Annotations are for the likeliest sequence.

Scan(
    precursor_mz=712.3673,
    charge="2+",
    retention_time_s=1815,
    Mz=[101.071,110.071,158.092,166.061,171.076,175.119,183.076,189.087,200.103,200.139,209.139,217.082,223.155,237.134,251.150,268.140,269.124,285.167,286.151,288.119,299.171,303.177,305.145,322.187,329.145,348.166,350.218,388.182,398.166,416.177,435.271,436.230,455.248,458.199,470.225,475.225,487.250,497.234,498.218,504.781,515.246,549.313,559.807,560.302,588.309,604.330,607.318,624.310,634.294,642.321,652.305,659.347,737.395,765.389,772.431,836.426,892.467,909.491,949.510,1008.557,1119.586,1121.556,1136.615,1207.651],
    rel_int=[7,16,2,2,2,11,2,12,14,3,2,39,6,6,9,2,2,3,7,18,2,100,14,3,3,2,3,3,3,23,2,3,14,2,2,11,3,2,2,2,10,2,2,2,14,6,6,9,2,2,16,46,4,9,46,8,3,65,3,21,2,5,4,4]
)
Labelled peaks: imm Q = 101.071, imm H = 110.071, y1-NH3+ = 158.092, y1+ = 175.119, a2+ = 189.087, internal AQ = 200.103, internal VH-CO = 209.139, b2+ = 217.082, internal HL-CO = 223.155, internal VH = 237.134, internal HL = 251.150, y2-H2O+ = 285.167, y2-NH3+ = 286.151, b3+ = 288.119, internal AQV = 299.171, y2+ = 303.177, internal HLA = 322.187, internal EAQ = 329.145, internal VHL = 350.218, a4+ = 388.182, b4-H2O+ = 398.166, b4+ = 416.177, internal HLAL = 435.271, internal AQVH = 436.230, y8++ = 455.248, y4-NH3+ = 458.199, y4+ = 475.225, a5+ = 487.250, b5-H2O+ = 497.234, b5-NH3+ = 498.218, y9++ = 504.781, b5+ = 515.246, y10-H2O++ = 559.807, y10-NH3++ = 560.302, y5+ = 588.309, y11++ = 604.330, a6+ = 624.310, b6-H2O+ = 634.294, y6-NH3+ = 642.321, b6+ = 652.305, y6+ = 659.347, a7+ = 737.395, b7+ = 765.389, y7+ = 772.431, b8+ = 836.426, y8-NH3+ = 892.467, y8+ = 909.491, b9+ = 949.510, y9+ = 1008.557, y10-NH3+ = 1119.586, b11+ = 1121.556, y10+ = 1136.615, y11+ = 1207.651
Suggested sequence: SEAQVHLALGDQR [very high, 99%]
Modified residues: none
Calculated monoisotopic mass: 1422.7215 Da
Cleavages seen: 10 of 12
Stretches of unproven order: S1-E2, G10-D11

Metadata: Organism: Homo sapiens. Experimental condition: clinical group: histologically normal; time: adult; material: lung; extract: basic reversed-phase peptide fractionation; method: basic reversed-phase fractionation, LTQ Orbitrap Velos; fraction: 13. Ions fragmented via HCD.